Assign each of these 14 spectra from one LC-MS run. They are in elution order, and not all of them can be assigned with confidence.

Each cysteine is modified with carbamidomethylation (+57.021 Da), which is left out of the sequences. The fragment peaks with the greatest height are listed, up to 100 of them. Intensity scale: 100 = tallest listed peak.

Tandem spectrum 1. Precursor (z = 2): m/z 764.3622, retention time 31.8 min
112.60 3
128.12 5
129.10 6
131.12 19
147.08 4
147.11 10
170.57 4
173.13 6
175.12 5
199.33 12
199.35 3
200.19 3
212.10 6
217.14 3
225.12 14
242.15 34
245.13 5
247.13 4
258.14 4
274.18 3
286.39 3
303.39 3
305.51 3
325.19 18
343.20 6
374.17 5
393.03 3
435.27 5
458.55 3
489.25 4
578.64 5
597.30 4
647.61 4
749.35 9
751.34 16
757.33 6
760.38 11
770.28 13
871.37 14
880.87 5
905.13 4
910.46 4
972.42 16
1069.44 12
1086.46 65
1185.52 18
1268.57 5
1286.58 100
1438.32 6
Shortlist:
1. LQTVNTNCTTYGR: high
Chemical formula: C62H102N20O23S | Precursor mass error: -3.2 ppm | Explained intensity: 60% | Cleavages seen: 8 of 12 | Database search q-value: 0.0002 | Protein match: Putative vacuolar membrane protein pep11 (A0A3Q0KU66)
Peaks accounted for: y_1+ (175.12); b_2-NH3+ (225.12); b_2+ (242.15); b_3-H2O+ (325.19); b_3+ (343.20); y_5+ (597.30); y_6+ (757.33); y_7+ (871.37); y_8+ (972.42); y_9-NH3+ (1069.44); y_9+ (1086.46); y_10+ (1185.52); y_11-H2O+ (1268.57); y_11+ (1286.58)

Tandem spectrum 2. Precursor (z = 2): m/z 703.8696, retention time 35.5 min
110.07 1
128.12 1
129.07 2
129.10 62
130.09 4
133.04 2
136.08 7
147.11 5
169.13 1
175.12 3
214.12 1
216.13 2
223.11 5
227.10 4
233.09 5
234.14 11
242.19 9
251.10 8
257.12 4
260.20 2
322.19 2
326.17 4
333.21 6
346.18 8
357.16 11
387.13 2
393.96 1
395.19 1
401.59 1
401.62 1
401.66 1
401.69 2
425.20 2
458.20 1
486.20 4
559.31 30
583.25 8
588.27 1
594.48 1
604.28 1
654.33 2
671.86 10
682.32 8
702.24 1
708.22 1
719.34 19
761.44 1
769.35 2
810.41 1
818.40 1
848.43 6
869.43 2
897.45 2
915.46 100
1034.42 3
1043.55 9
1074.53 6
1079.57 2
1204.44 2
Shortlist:
1. YSLKPVCPEVSK: high
Chemical formula: C63H103N15O19S | Precursor mass error: -2.1 ppm | Explained intensity: 85% | Cleavages seen: 9 of 11 | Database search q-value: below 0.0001
Peaks accounted for: y_1-H2O+ (129.10); y_1-NH3+ (130.09); imm. C(cam) (133.04); imm. Y (136.08); y_1+ (147.11); y_2-H2O+ (216.13); a_2+ (223.11); int PE (227.10); b_2-H2O+ (233.09); y_2+ (234.14); int LK (242.19); b_2+ (251.10); int PEV (326.17); y_3+ (333.21); b_3-H2O+ (346.18); int PVC (357.16); int CPE (387.13); int VCPE (486.20); y_5+ (559.31); int PVCPE (583.25); int PVCPEV (682.32); y_6+ (719.34); y_7+ (818.40); b_7+ (848.43); y_8-H2O+ (897.45); y_8+ (915.46); y_9+ (1043.55); b_9+ (1074.53)

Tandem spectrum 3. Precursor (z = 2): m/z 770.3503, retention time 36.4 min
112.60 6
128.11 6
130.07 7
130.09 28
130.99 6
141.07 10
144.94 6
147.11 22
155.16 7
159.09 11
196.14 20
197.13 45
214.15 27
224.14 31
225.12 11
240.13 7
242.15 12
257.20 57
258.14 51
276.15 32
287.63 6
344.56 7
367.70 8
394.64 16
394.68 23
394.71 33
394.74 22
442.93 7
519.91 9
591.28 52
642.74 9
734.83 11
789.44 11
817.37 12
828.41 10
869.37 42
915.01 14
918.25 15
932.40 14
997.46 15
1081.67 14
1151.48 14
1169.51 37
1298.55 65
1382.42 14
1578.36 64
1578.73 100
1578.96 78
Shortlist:
1. QLEGDKYDWEEK: high
Chemical formula: C68H98N16O25 | Precursor mass error: -1.9 ppm | Explained intensity: 41% | Cleavages seen: 7 of 11 | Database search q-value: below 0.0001
Peaks accounted for: y_1-NH3+ (130.09); y_1+ (147.11); imm. W (159.09); a_2+ (214.15); b_2-H2O+ (224.14); b_2-NH3+ (225.12); b_2+ (242.15); y_2-H2O+ (258.14); y_2+ (276.15); y_4+ (591.28); b_7-NH3+ (817.37); y_6+ (869.37); b_8-NH3+ (932.40); y_7+ (997.46); y_9+ (1169.51); y_10+ (1298.55)

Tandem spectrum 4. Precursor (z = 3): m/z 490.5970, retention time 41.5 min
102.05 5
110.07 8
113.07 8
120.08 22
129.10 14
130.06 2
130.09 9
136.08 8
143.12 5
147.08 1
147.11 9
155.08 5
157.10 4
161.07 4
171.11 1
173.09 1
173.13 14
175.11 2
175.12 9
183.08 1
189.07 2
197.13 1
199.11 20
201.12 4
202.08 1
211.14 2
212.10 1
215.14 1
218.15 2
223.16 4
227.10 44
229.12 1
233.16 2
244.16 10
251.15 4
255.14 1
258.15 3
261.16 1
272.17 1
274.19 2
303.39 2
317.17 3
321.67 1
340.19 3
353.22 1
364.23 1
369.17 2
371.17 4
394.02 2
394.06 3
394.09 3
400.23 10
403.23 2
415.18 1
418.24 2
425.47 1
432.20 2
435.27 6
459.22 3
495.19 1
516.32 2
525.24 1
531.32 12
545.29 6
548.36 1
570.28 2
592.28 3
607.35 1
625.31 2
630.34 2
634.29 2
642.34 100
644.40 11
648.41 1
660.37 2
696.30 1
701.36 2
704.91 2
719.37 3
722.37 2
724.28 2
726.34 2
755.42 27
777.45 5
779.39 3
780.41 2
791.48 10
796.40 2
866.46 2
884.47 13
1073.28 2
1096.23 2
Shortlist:
1. HIIALTTQMQDAK: fairly high
Chemical formula: C63H108N18O20S | Precursor mass error: -1.1 ppm | Explained intensity: 12% | Cleavages seen: 7 of 12 | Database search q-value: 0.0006
Peaks accounted for: imm. H (110.07); y_1-H2O+ (129.10); y_1-NH3+ (130.09); y_1+ (147.11); y_2-NH3+ (201.12); y_2+ (218.15); a_2+ (223.16); b_2+ (251.15); b_3+ (364.23); b_4+ (435.27); b_5+ (548.36); y_5+ (592.28)

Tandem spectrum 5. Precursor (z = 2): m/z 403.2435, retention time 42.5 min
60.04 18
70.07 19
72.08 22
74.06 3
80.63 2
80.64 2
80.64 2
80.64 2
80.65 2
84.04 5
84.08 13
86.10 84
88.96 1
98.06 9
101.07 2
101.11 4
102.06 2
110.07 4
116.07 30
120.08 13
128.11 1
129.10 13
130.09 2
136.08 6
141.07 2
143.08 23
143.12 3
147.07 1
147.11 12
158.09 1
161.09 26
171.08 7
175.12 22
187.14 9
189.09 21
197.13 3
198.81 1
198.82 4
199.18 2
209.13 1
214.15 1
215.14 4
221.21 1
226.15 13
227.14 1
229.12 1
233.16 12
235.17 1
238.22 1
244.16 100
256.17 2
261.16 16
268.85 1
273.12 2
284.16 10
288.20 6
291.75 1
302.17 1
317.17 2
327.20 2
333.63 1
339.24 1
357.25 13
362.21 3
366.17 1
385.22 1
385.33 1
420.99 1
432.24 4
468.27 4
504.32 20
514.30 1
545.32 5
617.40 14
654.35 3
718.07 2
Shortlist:
1. STLFIPK: high
Chemical formula: C39H64N8O10 | Precursor mass error: -2.6 ppm | Explained intensity: 69% | Cleavages seen: 5 of 6 | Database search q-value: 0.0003 | Protein match: Xaa-Pro dipeptidase (A0A3Q0KJ07)
Peaks accounted for: a_1+ (60.04); imm. P (70.07); imm. T (74.06); imm. K-NH3 (84.08); imm. L/I (86.10); imm. K (101.11); imm. F (120.08); y_1-H2O+ (129.10); y_1-NH3+ (130.09); y_1+ (147.11); a_2+ (161.09); b_2-H2O+ (171.08); int TL-CO (187.14); b_2+ (189.09); int TL-H2O (197.13); int TL (215.14); y_2-H2O+ (226.15); y_2-NH3+ (227.14); int LF-CO (233.16); y_2+ (244.16); int LF (261.16); b_3-H2O+ (284.16); b_3+ (302.17); y_3-H2O+ (339.24); y_3+ (357.25); int TLF (362.21); y_4+ (504.32); y_5+ (617.40)

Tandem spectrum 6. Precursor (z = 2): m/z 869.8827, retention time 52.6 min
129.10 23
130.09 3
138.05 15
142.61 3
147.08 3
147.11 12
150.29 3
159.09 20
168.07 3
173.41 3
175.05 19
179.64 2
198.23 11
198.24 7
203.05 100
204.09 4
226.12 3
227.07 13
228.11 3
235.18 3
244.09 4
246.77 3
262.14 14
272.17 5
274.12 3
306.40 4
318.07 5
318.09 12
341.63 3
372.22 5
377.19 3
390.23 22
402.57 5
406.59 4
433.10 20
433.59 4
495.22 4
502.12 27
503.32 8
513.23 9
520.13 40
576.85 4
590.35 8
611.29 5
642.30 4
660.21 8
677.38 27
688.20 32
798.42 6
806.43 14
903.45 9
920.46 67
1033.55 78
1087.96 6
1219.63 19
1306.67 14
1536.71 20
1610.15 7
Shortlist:
1. [+42.0106]-CDDSWLNESSIKDK: high
Chemical formula: C72H111N19O29S | Precursor mass error: -0.4 ppm | Explained intensity: 80% | Cleavages seen: 13 of 13 | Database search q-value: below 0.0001 | Protein match: 14-3-3 protein, putative (G4LWW0)
Peaks accounted for: y_1-H2O+ (129.10); y_1-NH3+ (130.09); y_1+ (147.11); imm. W (159.09); a_1+ (175.05); b_1+ (203.05); int NE (244.09); y_2+ (262.14); int SW (274.12); b_2+ (318.07); int DDS (318.09); y_3-H2O+ (372.22); y_3+ (390.23); b_3+ (433.10); b_4-H2O+ (502.12); y_4+ (503.32); b_4+ (520.13); y_5+ (590.35); y_6+ (677.38); b_5-H2O+ (688.20); y_7+ (806.43); y_8-NH3+ (903.45); y_8+ (920.46); y_9+ (1033.55); y_10+ (1219.63); y_11+ (1306.67); y_13+ (1536.71)

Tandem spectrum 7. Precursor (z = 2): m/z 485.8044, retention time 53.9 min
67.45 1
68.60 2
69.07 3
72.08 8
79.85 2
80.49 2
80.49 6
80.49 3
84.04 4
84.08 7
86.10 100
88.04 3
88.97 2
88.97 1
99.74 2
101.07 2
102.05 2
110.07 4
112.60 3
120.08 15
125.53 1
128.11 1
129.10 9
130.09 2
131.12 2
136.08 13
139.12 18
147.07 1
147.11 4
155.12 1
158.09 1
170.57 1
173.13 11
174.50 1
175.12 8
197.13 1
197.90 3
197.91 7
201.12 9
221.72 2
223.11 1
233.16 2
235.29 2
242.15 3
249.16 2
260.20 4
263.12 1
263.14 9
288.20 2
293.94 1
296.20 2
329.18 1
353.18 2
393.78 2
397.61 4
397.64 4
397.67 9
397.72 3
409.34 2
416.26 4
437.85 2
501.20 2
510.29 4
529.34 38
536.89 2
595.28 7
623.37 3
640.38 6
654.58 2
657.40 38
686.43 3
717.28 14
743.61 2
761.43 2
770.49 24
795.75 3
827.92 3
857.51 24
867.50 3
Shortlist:
1. LSLQLQLR: high
Chemical formula: C43H79N13O12 | Precursor mass error: -3.0 ppm | Explained intensity: 54% | Cleavages seen: 7 of 7 | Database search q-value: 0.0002
Peaks accounted for: imm. Q-NH3 (84.04); imm. L/I (86.10); imm. Q (101.07); y_1-NH3+ (158.09); a_2+ (173.13); y_1+ (175.12); b_2+ (201.12); int LQ (242.15); y_2+ (288.20); b_3-H2O+ (296.20); int SLQ (329.18); y_3+ (416.26); y_4+ (529.34); y_5-NH3+ (640.38); y_5+ (657.40); y_6+ (770.49); y_7+ (857.51)

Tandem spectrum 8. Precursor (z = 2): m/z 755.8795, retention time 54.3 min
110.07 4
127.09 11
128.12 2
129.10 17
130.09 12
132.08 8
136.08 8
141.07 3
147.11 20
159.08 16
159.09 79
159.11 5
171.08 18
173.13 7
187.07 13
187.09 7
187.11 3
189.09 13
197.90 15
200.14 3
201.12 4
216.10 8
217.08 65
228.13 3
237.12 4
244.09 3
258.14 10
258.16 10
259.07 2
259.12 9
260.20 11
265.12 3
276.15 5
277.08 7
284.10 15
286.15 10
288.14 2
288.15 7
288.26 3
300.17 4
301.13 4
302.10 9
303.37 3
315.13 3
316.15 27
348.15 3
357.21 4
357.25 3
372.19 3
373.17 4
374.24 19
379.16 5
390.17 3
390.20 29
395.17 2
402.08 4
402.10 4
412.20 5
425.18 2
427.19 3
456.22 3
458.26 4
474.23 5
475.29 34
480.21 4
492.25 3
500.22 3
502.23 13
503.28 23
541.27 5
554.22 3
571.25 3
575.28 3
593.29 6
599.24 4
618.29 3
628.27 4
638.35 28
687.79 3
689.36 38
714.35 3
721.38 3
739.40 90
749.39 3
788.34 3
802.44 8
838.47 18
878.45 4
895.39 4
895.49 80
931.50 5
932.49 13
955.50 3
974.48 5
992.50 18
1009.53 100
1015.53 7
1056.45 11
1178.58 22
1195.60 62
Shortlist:
1. TDVWNGVTYTNLK: high
Chemical formula: C68H103N17O22 | Precursor mass error: -1.3 ppm | Explained intensity: 68% | Cleavages seen: 11 of 12 | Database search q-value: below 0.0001 | Protein match: Tetraspanin, putative (G4LWW2)
Peaks accounted for: y_1-H2O+ (129.10); y_1-NH3+ (130.09); imm. Y (136.08); y_1+ (147.11); imm. W (159.09); int VT-CO (173.13); a_2+ (189.09); int NL-CO (200.14); int VT (201.12); int TN (216.10); b_2+ (217.08); int NL (228.13); int TY-CO (237.12); int GVT (258.14); int VW-CO (258.16); y_2+ (260.20); int TY (265.12); int VW (286.15); a_3+ (288.15); int WN (301.13); b_3+ (316.15); y_3-NH3+ (357.21); int NGVT (372.19); y_3+ (374.24); int YTN (379.16); y_4-NH3+ (458.26); a_4+ (474.23); y_4+ (475.29); int TYTN (480.21); int YTNL (492.25); b_4+ (502.23); b_5-NH3+ (599.24); y_5+ (638.35); y_6-H2O+ (721.38); y_6+ (739.40); y_7+ (838.47); y_8-NH3+ (878.45); y_8+ (895.49); y_9-NH3+ (992.50); y_9+ (1009.53); y_10-NH3+ (1178.58); y_10+ (1195.60)
Looks chimeric with: DADEM[+15.9949]ELWINEK [z=2] - b_2+ (187.07); y_2+ (276.15); b_3+ (302.10); y_3+ (390.20); y_4+ (503.28); y_5+ (689.36); y_6+ (802.44)

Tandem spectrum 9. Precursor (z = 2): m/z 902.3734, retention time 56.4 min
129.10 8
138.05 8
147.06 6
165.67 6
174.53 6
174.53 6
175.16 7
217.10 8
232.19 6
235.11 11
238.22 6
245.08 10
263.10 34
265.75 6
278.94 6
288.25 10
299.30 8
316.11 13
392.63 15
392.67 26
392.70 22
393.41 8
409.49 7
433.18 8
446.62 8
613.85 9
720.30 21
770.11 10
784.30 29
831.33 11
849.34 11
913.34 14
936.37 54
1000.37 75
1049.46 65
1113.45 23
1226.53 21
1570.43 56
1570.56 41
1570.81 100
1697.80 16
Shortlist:
1. FDADELLSECDSM[+15.9949]QK: fairly high
Chemical formula: C73H114N18O31S2 | Precursor mass error: -0.9 ppm | Explained intensity: 46% | Cleavages seen: 6 of 14 | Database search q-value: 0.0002 | Protein match: Leukotriene A4 hydrolase (M01 family) (G4M023)
Peaks accounted for: y_1-H2O+ (129.10); a_2+ (235.11); b_2+ (263.10); int ADE (316.11); y_6-CH4SO+ (720.30); y_6+ (784.30); y_7-CH4SO+ (849.34); y_7+ (913.34); y_8-CH4SO+ (936.37); y_8+ (1000.37); y_9-CH4SO+ (1049.46); y_9+ (1113.45); y_10+ (1226.53)

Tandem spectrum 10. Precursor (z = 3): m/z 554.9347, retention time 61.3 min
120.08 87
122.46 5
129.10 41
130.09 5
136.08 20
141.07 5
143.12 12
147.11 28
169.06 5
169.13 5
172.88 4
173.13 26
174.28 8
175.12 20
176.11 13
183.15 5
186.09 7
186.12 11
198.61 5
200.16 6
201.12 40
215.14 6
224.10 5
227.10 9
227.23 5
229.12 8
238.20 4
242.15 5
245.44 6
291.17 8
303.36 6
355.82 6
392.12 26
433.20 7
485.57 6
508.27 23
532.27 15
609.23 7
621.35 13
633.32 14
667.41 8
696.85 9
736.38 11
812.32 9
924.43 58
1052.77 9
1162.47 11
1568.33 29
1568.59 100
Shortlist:
1. EVVEMAEELTVEER: fairly high
Chemical formula: C69H115N17O28S | Precursor mass error: +0.3 ppm | Explained intensity: 13% | Cleavages seen: 5 of 13 | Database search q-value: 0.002 | Protein match: 14-3-3 epsilon (Q9U491)
Peaks accounted for: y_1+ (175.12); a_2+ (201.12); b_2+ (229.12); y_3+ (433.20); y_4+ (532.27); y_5+ (633.32)

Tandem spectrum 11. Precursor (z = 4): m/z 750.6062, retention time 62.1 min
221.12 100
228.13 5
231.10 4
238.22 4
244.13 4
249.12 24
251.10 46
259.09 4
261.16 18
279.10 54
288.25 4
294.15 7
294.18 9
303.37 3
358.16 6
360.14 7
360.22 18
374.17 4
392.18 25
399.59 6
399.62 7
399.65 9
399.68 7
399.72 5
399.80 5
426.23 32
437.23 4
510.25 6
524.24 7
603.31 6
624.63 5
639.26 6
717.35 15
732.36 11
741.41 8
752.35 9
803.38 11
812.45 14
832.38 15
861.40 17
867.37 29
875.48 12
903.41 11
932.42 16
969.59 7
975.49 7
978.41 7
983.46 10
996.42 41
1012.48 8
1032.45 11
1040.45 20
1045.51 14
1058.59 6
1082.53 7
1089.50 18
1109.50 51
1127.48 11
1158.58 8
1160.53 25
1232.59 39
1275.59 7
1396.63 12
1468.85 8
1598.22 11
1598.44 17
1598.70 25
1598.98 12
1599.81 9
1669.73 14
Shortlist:
1. TFPTINPTTEEVICHVQEADQNDVNK: fairly high
Chemical formula: C127H199N35O47S | Precursor mass error: -0.7 ppm | Explained intensity: 17% | Cleavages seen: 10 of 25 | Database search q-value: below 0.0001 | Protein match: Aldehyde dehydrogenase,putative (G4LWI3)
Peaks accounted for: y_2-NH3+ (244.13); b_2+ (249.12); y_2+ (261.16); y_3+ (360.22); y_6+ (717.35); y_7+ (832.38); y_8+ (903.41); b_17-H2O++ (975.49); y_9+ (1032.45); y_10+ (1160.53); y_12+ (1396.63); y_14+ (1669.73)
Looks chimeric with: DYLLEDIDETM[+15.9949]K [z=2] - b_2+ (279.10); y_2+ (294.15); b_3+ (392.18); y_4+ (524.24); y_5+ (639.26); y_6+ (752.35); y_7+ (867.37); y_9+ (1109.50)

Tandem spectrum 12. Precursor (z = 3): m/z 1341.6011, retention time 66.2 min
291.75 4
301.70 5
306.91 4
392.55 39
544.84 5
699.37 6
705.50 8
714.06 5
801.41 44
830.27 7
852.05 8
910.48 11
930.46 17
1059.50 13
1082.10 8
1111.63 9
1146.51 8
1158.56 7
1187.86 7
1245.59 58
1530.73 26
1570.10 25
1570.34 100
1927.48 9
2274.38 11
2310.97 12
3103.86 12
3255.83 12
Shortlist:
1. [-17.0265]-QLTVEKVEDESM[+15.9949]VEQQDGDM[+15.9949]SVADVSVEEPEESIAR: low
Peaks accounted for: y_7+ (801.41); b_8+ (910.48); y_8+ (930.46); y_9+ (1059.50); y_10+ (1158.56); y_11+ (1245.59); y_14+ (1530.73)

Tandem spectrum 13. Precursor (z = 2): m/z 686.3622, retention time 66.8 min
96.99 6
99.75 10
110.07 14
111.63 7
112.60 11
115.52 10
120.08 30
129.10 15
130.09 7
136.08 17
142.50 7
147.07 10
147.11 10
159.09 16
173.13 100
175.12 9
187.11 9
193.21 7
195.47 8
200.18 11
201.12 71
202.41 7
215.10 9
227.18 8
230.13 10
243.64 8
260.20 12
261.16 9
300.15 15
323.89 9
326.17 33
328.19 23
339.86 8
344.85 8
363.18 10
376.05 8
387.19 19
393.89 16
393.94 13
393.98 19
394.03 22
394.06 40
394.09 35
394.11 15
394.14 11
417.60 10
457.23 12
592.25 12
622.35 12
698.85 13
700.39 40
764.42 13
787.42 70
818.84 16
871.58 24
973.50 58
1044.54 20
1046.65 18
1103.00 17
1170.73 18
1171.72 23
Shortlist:
1. VDLAWSPDLIDK: high
Chemical formula: C63H98N14O20 | Precursor mass error: +1.2 ppm | Explained intensity: 30% | Cleavages seen: 6 of 11 | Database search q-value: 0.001 | Protein match: Anion exchange protein (G4VMR3)
Peaks accounted for: y_1-H2O+ (129.10); y_1-NH3+ (130.09); y_1+ (147.11); imm. W (159.09); a_2+ (187.11); b_2+ (215.10); int DLA (300.15); int PDL (326.17); b_3+ (328.19); int DLID (457.23); y_6+ (700.39); y_7+ (787.42); y_8+ (973.50); y_9+ (1044.54)

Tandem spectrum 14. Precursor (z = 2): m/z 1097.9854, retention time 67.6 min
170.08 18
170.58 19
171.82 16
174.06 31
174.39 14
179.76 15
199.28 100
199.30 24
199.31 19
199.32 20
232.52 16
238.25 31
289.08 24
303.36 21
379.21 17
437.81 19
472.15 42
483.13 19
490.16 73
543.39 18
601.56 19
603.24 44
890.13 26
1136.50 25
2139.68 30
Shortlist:
1. [+42.0106]-MDSNIVDLEGTNECNNISK: fairly high
Chemical formula: C87H143N25O37S2 | Precursor mass error: +2.0 ppm | Explained intensity: 34% | Cleavages seen: 5 of 18 | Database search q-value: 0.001 | Protein match: Rab, putative (A0A3Q0KSM1)
Peaks accounted for: b_1+ (174.06); b_2+ (289.08); b_4-H2O+ (472.15); b_4+ (490.16); b_5+ (603.24); y_10+ (1136.50)

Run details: The sample comes from Schistosoma mansoni. The peptides result from digestion with trypsin. Run on Q Exactive HF.